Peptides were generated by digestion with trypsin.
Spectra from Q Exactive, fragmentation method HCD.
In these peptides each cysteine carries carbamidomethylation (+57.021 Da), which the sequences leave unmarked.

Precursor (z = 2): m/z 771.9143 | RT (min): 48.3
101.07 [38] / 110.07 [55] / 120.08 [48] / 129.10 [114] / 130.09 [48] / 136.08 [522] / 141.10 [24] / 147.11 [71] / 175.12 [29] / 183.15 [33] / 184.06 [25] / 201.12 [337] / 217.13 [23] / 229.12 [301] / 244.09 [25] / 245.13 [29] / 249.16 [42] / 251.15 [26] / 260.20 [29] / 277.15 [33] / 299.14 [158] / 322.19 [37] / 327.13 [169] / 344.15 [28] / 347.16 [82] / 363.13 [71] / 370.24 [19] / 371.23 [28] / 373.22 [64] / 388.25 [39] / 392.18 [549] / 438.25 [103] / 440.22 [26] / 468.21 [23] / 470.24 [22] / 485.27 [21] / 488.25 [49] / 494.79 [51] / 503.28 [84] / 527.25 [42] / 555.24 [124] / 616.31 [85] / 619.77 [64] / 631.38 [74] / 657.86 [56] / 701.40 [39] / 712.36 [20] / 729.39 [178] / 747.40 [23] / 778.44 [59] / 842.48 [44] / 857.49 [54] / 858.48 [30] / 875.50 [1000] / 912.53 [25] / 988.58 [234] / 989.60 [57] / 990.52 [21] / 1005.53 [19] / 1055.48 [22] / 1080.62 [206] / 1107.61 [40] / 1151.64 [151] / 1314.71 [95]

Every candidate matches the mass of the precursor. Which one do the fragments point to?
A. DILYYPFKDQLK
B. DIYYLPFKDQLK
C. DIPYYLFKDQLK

The answer is B.

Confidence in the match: very high
Fragment annotation: 875.50 y7 | 392.18 b3 | 136.08 Y immonium | 201.12 a2 | 229.12 b2 | 988.58 y8 | 729.39 internal PFKDQL | 327.13 internal YY | 299.14 internal YY-CO | 1151.64 y9 | 555.24 b4 | 129.10 y1-H2O | 438.25 y7^2 | 1314.71 y10 | 616.31 internal PFKDQ | 503.28 y4 | 631.38 y5 | 147.11 y1 | 373.22 internal PFK | 778.44 y6 | 657.86 y10^2 | 857.49 y7-H2O | 494.79 y8^2 | 488.25 internal PFKD | 120.08 F immonium | 130.09 y1-NH3 | 249.16 internal IY-CO | 527.25 a4 | 388.25 y3 | 101.07 Q immonium | 277.15 internal IY | 858.48 y7-NH3 | 245.13 internal PF | 260.20 y2 | 371.23 y3-NH3 | 440.22 internal IYY | 244.09 internal DQ | 217.13 internal PF-CO | 485.27 y4-H2O | 370.24 y3-H2O